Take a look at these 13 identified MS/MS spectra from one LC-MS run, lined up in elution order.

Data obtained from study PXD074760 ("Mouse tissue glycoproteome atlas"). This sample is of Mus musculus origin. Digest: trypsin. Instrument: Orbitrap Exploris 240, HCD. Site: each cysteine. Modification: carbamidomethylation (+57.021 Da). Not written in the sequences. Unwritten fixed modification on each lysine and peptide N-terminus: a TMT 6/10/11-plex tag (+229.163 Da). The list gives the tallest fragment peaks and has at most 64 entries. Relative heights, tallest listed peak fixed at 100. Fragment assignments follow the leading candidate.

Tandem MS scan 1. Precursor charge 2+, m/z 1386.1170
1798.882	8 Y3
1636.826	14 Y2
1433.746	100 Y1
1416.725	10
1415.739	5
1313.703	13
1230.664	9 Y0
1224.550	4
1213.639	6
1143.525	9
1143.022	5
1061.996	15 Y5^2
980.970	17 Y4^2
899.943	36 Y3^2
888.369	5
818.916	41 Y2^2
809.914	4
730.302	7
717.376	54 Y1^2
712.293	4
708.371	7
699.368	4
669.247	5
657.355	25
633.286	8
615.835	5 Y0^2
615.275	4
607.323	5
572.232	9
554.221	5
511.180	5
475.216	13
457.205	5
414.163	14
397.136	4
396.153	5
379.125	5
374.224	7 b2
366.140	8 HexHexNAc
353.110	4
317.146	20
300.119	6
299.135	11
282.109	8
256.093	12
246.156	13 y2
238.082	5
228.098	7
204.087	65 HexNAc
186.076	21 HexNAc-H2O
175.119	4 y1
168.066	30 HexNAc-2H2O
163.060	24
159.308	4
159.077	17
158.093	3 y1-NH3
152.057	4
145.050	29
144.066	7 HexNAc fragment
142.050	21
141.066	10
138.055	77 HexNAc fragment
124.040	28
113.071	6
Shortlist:
#1 GSPANVTEAR plus an N-glycan near 1541 Da; its composition is open [0.90]

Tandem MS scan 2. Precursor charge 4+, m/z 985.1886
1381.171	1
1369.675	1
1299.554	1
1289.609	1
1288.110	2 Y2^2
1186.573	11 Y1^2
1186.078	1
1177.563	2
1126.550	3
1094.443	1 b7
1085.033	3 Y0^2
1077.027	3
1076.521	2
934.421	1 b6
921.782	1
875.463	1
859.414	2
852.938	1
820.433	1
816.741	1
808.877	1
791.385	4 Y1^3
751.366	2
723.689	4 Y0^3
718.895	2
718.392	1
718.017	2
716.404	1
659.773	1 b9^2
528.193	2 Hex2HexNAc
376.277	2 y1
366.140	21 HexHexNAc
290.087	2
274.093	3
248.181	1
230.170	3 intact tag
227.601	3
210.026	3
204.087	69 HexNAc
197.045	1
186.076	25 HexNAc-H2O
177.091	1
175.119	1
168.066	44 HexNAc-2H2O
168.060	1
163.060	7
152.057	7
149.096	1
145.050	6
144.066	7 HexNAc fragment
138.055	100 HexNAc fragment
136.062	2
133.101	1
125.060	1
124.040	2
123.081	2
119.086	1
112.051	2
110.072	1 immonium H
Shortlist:
#1 DTCAQECSHFNLTK plus an N-glycan near 1769 Da; its composition is open [0.90]

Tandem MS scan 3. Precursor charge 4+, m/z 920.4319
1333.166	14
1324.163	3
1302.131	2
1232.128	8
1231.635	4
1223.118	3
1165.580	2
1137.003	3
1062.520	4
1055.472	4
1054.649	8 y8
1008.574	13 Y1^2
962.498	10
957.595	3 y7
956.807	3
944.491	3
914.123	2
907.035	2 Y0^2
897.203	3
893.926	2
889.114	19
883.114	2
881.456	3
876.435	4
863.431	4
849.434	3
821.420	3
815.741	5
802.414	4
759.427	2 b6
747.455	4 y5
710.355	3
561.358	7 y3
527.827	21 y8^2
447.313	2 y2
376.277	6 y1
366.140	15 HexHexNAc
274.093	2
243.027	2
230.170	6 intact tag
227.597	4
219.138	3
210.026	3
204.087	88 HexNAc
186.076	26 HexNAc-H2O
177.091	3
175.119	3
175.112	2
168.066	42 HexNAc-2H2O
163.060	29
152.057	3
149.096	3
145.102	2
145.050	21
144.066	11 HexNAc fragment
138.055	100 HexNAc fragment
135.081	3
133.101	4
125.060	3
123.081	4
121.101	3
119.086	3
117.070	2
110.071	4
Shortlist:
#1 AAN(HexNAc2Hex9)SSVPPISVNAK with an M+1 precursor [0.90]

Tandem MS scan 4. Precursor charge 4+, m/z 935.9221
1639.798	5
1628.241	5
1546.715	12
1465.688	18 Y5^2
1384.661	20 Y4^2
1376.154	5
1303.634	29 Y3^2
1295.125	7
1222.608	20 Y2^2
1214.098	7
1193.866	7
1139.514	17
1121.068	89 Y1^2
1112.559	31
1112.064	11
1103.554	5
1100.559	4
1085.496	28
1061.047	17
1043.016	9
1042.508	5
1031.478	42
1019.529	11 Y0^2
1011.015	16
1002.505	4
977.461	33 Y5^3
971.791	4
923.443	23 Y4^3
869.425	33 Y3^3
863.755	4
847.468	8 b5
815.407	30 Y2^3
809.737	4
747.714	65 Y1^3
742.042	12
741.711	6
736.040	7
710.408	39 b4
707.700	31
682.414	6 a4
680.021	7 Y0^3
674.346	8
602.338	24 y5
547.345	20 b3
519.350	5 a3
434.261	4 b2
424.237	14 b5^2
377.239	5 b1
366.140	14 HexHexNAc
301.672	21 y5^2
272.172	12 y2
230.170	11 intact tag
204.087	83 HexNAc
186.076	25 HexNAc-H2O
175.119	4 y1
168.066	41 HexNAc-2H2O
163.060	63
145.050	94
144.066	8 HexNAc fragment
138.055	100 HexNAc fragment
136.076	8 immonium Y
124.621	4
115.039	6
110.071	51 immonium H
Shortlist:
#1 FGLYHVNFNDSSRPR carrying about 1703 Da of N-glycan of unsettled composition [0.90]

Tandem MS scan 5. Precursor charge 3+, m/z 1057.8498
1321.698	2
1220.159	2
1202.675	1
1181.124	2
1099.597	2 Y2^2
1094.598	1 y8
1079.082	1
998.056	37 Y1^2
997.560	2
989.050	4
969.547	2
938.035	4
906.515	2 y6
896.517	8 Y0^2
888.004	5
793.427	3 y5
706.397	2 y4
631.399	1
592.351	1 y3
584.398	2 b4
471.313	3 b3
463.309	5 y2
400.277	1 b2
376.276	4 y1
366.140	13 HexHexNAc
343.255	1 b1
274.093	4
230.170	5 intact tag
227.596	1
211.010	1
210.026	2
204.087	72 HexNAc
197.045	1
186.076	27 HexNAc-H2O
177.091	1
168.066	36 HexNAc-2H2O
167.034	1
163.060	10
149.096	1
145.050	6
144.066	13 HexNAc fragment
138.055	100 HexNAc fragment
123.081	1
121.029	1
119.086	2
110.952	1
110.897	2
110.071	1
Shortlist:
#1 LGAINSTLSNESK carrying about 1379 Da of N-glycan of unsettled composition, taking the precursor as the M+1 isotope peak [0.90]

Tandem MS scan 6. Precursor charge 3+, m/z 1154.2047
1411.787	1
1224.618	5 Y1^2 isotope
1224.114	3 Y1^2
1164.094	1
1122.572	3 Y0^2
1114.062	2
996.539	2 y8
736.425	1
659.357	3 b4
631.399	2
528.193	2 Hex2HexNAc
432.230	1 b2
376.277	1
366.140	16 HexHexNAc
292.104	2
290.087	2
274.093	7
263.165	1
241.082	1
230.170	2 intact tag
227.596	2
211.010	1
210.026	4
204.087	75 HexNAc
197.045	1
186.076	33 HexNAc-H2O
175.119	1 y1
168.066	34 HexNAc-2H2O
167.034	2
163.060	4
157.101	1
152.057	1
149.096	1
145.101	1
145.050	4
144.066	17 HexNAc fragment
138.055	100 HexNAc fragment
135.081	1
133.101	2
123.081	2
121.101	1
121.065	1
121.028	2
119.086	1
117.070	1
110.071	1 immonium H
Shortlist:
#1 SDLNPANGSYPFQALHQR, glycosylated (about 1216 Da of glycan, composition uncertain) [0.90]

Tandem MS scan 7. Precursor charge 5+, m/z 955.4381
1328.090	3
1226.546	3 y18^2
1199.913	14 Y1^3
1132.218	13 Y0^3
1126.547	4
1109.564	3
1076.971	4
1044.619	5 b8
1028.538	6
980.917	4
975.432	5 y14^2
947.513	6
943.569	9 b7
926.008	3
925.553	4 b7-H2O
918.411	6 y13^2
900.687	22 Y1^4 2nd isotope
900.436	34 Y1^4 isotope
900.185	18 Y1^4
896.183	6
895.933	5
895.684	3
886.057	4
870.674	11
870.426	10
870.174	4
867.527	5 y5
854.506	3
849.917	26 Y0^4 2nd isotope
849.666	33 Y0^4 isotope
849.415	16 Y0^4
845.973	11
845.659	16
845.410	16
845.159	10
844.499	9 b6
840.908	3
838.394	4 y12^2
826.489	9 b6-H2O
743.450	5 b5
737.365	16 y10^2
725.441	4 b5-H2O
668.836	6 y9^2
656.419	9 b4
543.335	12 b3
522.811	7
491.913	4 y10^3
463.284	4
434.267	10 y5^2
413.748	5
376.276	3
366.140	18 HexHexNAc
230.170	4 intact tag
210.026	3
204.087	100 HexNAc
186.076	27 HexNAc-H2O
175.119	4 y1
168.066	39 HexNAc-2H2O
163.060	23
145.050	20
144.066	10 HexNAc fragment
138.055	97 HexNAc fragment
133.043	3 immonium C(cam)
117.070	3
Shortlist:
#1 ALEISTVTCQLNCSDHGHCDSFTKR, glycosylated (about 1379 Da of glycan, composition uncertain) [0.90]

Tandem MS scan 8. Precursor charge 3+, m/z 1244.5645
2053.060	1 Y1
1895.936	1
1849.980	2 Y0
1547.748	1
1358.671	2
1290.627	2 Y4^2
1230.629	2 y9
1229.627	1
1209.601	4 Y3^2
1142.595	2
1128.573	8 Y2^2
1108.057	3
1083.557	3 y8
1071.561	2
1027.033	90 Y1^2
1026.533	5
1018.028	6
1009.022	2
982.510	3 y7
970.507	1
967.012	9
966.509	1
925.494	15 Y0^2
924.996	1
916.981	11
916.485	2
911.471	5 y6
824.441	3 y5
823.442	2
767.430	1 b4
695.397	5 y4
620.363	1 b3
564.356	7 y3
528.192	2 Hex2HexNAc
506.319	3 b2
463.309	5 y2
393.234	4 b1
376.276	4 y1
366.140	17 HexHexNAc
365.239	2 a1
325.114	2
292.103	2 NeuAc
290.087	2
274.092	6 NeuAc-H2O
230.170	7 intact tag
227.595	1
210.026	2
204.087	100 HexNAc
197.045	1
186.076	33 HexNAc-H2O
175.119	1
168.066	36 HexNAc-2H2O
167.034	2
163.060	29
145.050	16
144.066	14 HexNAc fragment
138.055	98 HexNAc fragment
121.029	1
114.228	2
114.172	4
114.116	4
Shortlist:
#1 YLNFTASEMTSK plus an N-glycan near 1882 Da; its composition is open [0.90]

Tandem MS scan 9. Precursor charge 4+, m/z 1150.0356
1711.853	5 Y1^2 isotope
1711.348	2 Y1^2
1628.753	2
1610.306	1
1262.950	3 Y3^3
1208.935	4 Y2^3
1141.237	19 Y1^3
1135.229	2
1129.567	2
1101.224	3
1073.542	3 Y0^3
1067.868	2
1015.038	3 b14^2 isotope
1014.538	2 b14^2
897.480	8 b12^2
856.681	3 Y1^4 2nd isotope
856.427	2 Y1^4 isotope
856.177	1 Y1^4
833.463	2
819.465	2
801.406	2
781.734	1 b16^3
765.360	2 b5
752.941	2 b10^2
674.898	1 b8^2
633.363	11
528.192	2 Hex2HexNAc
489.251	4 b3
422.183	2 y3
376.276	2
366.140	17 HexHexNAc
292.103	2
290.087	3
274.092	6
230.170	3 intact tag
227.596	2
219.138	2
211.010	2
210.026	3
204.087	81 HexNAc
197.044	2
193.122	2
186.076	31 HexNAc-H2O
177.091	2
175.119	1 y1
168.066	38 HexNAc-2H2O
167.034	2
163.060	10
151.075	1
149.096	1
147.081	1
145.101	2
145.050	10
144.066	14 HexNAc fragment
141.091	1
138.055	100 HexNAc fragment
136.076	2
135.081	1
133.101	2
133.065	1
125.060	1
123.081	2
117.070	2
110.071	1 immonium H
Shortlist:
#1 SGDFELIKGVCEPHWEVQNISCR carrying about 1379 Da of N-glycan of unsettled composition [0.90]

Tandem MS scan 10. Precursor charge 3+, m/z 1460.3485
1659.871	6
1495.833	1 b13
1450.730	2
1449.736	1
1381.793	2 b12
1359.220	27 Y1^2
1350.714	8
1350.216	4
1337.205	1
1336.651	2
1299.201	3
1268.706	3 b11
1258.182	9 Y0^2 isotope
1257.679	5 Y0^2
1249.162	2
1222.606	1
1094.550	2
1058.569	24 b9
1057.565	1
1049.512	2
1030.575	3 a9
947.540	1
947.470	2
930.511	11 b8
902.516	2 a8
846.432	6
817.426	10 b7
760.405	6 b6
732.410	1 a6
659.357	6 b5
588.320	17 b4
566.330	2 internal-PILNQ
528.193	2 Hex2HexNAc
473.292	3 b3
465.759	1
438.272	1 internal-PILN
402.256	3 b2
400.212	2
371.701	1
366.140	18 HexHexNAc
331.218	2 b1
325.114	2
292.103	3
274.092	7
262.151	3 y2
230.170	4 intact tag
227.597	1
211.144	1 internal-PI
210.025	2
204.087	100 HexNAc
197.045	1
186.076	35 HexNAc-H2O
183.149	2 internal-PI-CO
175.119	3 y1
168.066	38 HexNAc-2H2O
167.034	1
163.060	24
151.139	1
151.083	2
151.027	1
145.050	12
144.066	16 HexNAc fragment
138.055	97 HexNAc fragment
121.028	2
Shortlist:
#1 TAADATGLQPILNQFTPANVSR, glycosylated (about 1865 Da of glycan, composition uncertain) [0.90]

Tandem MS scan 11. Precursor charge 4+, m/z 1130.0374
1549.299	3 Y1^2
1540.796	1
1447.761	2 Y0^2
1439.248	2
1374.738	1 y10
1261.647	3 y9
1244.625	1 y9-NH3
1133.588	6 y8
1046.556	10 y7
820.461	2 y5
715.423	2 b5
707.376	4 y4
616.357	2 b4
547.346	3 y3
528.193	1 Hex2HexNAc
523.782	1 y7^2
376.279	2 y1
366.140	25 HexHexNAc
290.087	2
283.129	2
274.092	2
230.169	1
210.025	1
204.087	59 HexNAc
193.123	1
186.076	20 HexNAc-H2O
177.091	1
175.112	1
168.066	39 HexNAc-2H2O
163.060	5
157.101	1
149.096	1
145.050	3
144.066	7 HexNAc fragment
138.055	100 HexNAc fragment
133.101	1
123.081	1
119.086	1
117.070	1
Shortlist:
#1 SLGEVNFTATAEALQSPELCGNK carrying about 1623 Da of N-glycan of unsettled composition [0.90]

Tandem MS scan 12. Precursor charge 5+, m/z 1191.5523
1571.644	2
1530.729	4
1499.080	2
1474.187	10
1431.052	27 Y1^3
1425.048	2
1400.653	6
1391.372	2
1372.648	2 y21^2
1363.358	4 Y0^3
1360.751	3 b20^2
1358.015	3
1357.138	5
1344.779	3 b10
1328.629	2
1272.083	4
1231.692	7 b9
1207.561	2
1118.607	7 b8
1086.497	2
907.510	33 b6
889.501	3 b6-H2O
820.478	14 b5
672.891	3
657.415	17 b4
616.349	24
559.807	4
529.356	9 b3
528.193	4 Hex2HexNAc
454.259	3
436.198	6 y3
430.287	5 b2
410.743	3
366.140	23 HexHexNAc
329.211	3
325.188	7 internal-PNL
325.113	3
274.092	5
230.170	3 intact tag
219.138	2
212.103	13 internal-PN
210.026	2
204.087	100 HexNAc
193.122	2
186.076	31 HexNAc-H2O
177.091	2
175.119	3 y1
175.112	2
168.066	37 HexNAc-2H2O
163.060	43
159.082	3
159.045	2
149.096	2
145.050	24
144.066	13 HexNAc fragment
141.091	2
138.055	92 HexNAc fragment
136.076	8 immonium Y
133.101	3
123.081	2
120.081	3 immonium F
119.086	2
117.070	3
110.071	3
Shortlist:
#1 TVVQYSPNLIFSGIEEIQKDSCESNQNITCR with an N-glycan of about 1865 Da, composition not settled, taking the precursor as the M+1 isotope peak [0.90]

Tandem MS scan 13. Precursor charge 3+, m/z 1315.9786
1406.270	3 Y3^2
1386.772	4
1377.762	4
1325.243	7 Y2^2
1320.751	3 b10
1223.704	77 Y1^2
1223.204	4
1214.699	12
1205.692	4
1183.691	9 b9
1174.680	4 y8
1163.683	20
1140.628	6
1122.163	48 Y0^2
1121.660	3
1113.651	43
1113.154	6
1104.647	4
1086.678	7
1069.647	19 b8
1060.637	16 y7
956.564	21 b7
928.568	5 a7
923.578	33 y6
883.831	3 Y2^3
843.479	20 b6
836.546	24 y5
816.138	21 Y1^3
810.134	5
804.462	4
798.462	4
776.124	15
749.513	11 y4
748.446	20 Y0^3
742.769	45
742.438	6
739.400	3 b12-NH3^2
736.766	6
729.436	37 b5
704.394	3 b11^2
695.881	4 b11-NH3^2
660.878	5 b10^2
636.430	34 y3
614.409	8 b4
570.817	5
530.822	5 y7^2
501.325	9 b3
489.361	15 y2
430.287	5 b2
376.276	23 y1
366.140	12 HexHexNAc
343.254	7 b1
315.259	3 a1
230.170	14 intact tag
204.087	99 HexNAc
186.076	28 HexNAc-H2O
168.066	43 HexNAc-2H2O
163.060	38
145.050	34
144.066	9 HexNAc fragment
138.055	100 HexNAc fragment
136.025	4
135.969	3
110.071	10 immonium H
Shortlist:
#1 LSALDNLLN(HexNAc2Hex8)HSSIFLK [0.90]